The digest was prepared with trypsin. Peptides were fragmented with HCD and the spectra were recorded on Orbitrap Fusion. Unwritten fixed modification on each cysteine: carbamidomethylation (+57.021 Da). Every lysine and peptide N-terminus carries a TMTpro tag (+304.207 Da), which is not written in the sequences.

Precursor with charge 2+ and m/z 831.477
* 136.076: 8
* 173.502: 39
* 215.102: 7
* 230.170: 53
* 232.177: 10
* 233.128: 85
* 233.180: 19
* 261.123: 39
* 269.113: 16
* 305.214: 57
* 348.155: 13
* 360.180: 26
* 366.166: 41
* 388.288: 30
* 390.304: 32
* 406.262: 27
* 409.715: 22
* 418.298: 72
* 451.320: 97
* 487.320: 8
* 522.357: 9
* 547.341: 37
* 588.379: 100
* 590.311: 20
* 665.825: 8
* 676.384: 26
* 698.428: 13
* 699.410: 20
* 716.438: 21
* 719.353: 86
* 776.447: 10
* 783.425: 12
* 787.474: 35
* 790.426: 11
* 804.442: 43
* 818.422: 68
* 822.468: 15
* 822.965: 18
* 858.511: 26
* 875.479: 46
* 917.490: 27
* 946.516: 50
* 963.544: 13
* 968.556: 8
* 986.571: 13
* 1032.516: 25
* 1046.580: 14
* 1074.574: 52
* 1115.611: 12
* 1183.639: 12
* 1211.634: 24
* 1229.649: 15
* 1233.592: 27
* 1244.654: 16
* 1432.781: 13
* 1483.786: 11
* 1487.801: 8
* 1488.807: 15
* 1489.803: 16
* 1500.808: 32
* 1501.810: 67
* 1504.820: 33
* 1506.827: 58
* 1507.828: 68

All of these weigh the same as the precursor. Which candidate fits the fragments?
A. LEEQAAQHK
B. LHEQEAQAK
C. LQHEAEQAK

A, namely LEEQAAQHK. The counts of b and y ions that match are 16 for A, 5 for B and 5 for C.

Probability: 99%
What each peak is:
- y1 +K, 451.32
- y2 +H, 588.38
- y3 +Q, 716.44
- y4 +A, 787.47
- y5 +A, 858.51
- y6 +Q, 986.57
- y7 +E, 1115.61
- y8 +E, 1244.65
- b1 +L, 418.30
- b2 +E, 547.34
- b3 +E, 676.38
- b4 +Q, 804.44
- b5 +A, 875.48
- b6 +A, 946.52
- b7 +Q, 1074.57
- b8 +H, 1211.63
- y3-H2O, 698.43
- y3-NH3, 699.41
- a1, 390.30
- a4, 776.45
- a7, 1046.58
- a8, 1183.64
- p-H2O^2+, 822.47
- p-NH3^2+, 822.97
- tag ion, 305.21